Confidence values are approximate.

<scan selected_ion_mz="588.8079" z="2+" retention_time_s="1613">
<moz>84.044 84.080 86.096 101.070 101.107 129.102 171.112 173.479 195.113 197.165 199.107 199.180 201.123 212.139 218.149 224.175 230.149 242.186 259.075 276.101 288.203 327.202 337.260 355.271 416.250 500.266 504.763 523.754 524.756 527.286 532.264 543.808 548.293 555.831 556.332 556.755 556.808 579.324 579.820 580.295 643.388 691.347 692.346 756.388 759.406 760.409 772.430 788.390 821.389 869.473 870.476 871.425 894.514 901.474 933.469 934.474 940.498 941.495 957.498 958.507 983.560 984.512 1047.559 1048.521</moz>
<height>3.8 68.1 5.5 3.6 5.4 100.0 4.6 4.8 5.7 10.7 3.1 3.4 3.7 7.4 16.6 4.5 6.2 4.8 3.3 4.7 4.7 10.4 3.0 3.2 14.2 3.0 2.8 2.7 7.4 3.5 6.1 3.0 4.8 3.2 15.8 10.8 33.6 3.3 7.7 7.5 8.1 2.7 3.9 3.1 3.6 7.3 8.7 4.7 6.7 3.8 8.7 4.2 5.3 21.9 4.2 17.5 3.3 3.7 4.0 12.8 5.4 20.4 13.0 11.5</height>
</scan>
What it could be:
#1 KM(+15.99)EEQQVRL (0.90)
Modified residues: oxidation on M2; Monoisotopic mass: 1175.5969 Da; Precursor mass error: +3.7 ppm; Matched intensity: 34%; Bonds covered: 5 of 8; Source protein: Structural maintenance of chromosomes protein 6 (SMC6, Q96SB8); Position in protein: 310-318; Precursor neutral mass: 1175.601 Da
Peak assignments:
- imm(E-H2O), 84.044
- imm(K-NH3), 84.080
- imm(L/I), 86.096
- imm(Q), 101.070
- a1, 101.107
- b2-CH4SO, 212.139
- y2, 288.203
- y8²⁺, 524.756
- precursor-CH4SO²⁺, 556.808
- precursor-NH3²⁺, 580.295
- y5, 643.388
- y6, 772.430
- y7, 901.474
- y8-CH4SO, 984.512
Probable co-eluting peptide: KLLEM(+15.99)QPTKA/2 at m/z 587.83, with y2 218.149, b2 242.186, b3 355.271, y4 416.250, y6 691.347, b6 759.406, y8 933.469

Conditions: Sample origin: Homo sapiens. The sample: run type: fraction series; strain: SK-N-MC expressing HLA-A*02:01; material: cells; health: Ewing sarcoma; treatment: interferon gamma; dose: 100 IU/mL; time: 24 h; extract: HLA class I peptides (bb7.2 immunoprecipitation); fraction: 5. Protease: none. Spectra were recorded on Orbitrap Fusion using HCD fragmentation.